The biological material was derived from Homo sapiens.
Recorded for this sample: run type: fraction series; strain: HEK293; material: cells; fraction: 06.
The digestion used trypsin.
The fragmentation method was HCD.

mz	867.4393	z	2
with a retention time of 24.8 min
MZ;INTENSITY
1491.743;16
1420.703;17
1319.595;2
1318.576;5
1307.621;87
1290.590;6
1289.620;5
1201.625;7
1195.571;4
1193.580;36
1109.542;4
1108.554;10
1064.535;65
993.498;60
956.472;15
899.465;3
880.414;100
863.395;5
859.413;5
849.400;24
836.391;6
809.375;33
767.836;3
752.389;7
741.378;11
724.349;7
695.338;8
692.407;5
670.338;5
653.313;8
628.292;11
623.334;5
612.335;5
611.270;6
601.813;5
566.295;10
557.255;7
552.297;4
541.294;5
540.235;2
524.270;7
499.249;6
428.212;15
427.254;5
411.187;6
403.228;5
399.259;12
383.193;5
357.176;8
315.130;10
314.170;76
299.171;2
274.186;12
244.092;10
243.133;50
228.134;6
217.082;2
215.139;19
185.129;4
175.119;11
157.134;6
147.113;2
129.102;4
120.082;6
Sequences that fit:
- IEAINQ(deam)AIANEYEVR, near certain, 99%
Error: +0.5 ppm; Bonds covered: 13 of 14; Protein match: Protein FAM98A (FAM98A, Q8NCA5)
Assigned peaks: y1 at 175.119, y2 at 274.186, y3 at 403.228, y4 at 566.295, y5 at 695.338, y6 at 809.375, y7 at 880.414, y8 at 993.498, y9 at 1064.535, y10 at 1193.580, y11 at 1307.621, y12 at 1420.703, y13 at 1491.743, b2 at 243.133, b3 at 314.170, b4 at 427.254, b5 at 541.294, b6 at 670.338, b7 at 741.378, y7-NH3 at 863.395, y11-H2O at 1289.620, y11-NH3 at 1290.590, b5-NH3 at 524.270, b6-NH3 at 653.313, b7-NH3 at 724.349, a2 at 215.139, a4 at 399.259, internal-AI-CO at 157.134, internal-AI at 185.129, internal-IN at 228.134, internal-NQ(deam) at 244.092, internal-AIN at 299.171, internal-NQ(deam)A at 315.130, internal-INQ(deam) at 357.176, internal-EAIN at 428.212